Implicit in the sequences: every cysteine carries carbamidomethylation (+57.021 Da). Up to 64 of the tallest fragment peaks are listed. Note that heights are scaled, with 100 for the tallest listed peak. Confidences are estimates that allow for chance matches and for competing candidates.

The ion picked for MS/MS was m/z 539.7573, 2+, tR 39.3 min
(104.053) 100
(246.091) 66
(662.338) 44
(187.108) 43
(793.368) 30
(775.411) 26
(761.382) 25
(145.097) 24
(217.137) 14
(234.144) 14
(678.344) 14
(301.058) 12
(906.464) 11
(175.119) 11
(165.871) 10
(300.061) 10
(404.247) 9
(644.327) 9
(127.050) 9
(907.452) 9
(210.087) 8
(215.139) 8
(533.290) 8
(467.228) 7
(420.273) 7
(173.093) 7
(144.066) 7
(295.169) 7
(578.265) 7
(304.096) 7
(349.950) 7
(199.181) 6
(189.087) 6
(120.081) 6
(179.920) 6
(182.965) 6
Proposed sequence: GDMLEEGISK (secure)
Modifications: none; Calculated mass: 1077.5012 Da; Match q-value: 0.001; Protein: Glutamate-1-semialdehyde 2,1-aminomutase (hemL, A0AAP3YBV1); Protein's organism: Bacillus amyloliquefaciens
Peak annotations:
(104.053) 100 (imm M)
(246.091) 66 (unknown)
(662.338) 44 (y6)
(187.108) 43 (unknown)
(793.368) 30 (unknown)
(775.411) 26 (y7)
(761.382) 25 (unknown)
(145.097) 24 (unknown)
(217.137) 14 (unknown)
(234.144) 14 (y2)
(678.344) 14 (unknown)
(301.058) 12 (unknown)
(906.464) 11 (y8)
(175.119) 11 (unknown)
(165.871) 10 (unknown)
(300.061) 10 (unknown)
(404.247) 9 (y4)
(644.327) 9 (y6-H2O)
(127.050) 9 (unknown)
(907.452) 9 (unknown)
(210.087) 8 (unknown)
(215.139) 8 (unknown)
(533.290) 8 (y5)
(467.228) 7 (unknown)
(420.273) 7 (unknown)
(173.093) 7 (unknown)
(144.066) 7 (unknown)
(295.169) 7 (unknown)
(578.265) 7 (unknown)
(304.096) 7 (b3)
(349.950) 7 (unknown)
(199.181) 6 (unknown)
(189.087) 6 (unknown)
(120.081) 6 (unknown)
(179.920) 6 (unknown)
(182.965) 6 (unknown)

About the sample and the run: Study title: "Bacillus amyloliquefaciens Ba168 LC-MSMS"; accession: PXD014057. The sample derives from Bacillus amyloliquefaciens. Proteolytic enzyme: trypsin. Spectra were acquired on Q Exactive.